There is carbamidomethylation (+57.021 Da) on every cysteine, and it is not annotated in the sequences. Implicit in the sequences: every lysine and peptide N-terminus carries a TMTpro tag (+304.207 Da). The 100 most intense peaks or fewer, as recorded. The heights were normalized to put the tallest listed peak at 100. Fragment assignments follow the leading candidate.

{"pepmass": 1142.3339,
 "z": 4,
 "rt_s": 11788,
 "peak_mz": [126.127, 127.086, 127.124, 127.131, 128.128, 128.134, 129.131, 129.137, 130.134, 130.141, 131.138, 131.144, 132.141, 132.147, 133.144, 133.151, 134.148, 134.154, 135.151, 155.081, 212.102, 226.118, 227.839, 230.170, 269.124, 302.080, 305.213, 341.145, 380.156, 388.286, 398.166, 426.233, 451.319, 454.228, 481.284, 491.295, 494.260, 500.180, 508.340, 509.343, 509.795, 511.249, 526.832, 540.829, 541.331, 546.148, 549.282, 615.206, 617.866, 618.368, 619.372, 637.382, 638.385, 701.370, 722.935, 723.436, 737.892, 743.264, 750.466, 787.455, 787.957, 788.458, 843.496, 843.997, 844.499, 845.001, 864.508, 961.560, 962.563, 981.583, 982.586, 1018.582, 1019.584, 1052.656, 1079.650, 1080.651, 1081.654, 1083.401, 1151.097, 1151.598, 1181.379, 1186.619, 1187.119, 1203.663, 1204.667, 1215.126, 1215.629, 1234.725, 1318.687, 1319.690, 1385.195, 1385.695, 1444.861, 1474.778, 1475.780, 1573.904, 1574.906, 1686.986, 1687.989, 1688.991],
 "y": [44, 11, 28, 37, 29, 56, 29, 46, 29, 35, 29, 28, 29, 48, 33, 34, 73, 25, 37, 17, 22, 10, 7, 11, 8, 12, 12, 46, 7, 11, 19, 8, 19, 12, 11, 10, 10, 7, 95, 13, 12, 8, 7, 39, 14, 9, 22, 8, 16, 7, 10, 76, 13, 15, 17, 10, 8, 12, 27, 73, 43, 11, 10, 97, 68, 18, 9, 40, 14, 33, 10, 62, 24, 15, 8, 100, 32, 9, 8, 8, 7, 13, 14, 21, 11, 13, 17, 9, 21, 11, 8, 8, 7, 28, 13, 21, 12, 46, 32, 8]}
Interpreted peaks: 451.32 y1 +K | 508.34 y2 +G | 637.38 y3 +E | 750.47 y4 +L | 864.51 y5 +N | 961.56 y6 +P | 481.28 y6^2+ | 1018.58 y7 +G | 509.80 y7^2+ | 1203.66 y9 +GQ | 549.28 b2 +ED | 981.58 b3 +K | 491.30 b3^2+ | 1080.65 b4 +V | 540.83 b4^2+ | 1234.73 b6 +PG | 617.87 b6^2+ | 1444.86 b8 +PL | 722.94 b8^2+ | 1573.90 b9 +E | 787.46 b9^2+ | 1686.99 b10 +I | 844.00 b10^2+ | 619.37 y3-H2O | 1151.10 b16-H3PO4^2+ | 1215.13 b18-H3PO4^2+ | 1385.20 b22-H3PO4^2+ | 1052.66 a4 | 127.09 internal PG-CO | 155.08 internal PG | 212.10 internal PN | 226.12 internal AGP | 269.12 internal GPN | 341.15 internal DAGP | 454.23 internal PNLE | 494.26 internal PGPLE | 511.25 internal PNLEG | 305.21 whole tag | 126.13 tag reporter | 127.12 tag reporter | 127.13 tag reporter | 128.13 tag reporter | 128.13 tag reporter | 129.13 tag reporter | 129.14 tag reporter | 130.13 tag reporter | 130.14 tag reporter | 131.14 tag reporter | 131.14 tag reporter | 132.14 tag reporter | 132.15 tag reporter | 133.14 tag reporter | 133.15 tag reporter | 134.15 tag reporter | 134.15 tag reporter | 135.15 tag reporter | 509.34 y2 iso1 | 541.33 b4^2+ iso1 | 618.37 b6^2+ iso1 | 638.39 y3 iso1 | 723.44 b8^2+ iso1 | 787.96 b9^2+ iso1 | 788.46 b9^2+ iso2 | 844.50 b10^2+ iso1 | 845.00 b10^2+ iso2 | 962.56 y6 iso1 | 982.59 b3 iso1 | 1019.58 y7 iso1 | 1081.65 b4 iso1 | 1151.60 b16-H3PO4^2+ iso1 | 1204.67 y9 iso1 | 1215.63 b18-H3PO4^2+ iso1 | 1385.70 b22-H3PO4^2+ iso1 | 1574.91 b9 iso1 | 1687.99 b10 iso1 | 1688.99 b10 iso2
Potential peptides:
1. EDKVPGPLEIPS[Phospho]GM[Oxidation]EDAGPGADIIGVNGQGPNLEGK | very high, 99%
Molecular formula: C176[13C]21H321N44[15N]6O68PS
Monoisotopic mass: 4565.3182 Da
Explained intensity: 88%
Protein's organism: Homo sapiens
Neutral mass: 4565.306 Da
Residues whose order the peaks leave open: E1-D2, P5-G6, P7-L8, P11-N27, G28-Q29

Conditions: The biological source of the sample is Homo sapiens. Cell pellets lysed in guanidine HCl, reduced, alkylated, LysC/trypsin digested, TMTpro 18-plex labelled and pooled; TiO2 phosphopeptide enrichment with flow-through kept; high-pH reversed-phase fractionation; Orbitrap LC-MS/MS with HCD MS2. The sample: method: TMTpro 18-plex, Orbitrap HCD MS2. Enzyme used for proteolysis: trypsin. Fragmentation = HCD.